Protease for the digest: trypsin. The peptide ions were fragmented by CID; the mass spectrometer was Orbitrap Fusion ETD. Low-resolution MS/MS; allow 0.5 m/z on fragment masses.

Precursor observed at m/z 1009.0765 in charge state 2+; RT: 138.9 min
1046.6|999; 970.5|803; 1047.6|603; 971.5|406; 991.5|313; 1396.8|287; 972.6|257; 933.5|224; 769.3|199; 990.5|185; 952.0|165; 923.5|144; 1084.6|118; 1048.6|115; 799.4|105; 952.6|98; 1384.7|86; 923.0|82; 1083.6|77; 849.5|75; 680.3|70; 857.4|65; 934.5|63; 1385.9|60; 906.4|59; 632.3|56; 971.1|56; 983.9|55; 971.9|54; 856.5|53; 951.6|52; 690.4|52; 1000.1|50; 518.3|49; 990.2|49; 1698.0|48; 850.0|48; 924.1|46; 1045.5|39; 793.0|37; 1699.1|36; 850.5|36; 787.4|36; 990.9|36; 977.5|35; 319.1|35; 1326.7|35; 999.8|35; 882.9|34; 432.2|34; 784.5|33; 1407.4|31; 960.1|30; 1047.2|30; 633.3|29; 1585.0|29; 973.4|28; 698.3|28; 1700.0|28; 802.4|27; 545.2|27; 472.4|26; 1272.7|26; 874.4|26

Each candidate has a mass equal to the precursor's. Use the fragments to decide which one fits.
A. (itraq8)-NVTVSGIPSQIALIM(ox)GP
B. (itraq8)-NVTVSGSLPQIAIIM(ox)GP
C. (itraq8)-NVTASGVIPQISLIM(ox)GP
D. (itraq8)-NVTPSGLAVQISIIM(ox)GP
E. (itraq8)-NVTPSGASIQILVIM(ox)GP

C, namely (itraq8)-NVTASGVIPQISLIM(ox)GP.

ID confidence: probable, 90%
Interpreted peaks:
1046.6,b8
971.5,y9
933.5,b7
1084.6,y10
1384.7,b11
857.4,y8-NH3
934.5,b7+i
1385.9,b11+i
856.5,y8-H2O
690.4,b4
1000.1,p-H2O²⁺
518.3,b2
1698.0,b14
1699.1,b14+i
633.3,y6
1585.0,b13
874.4,y8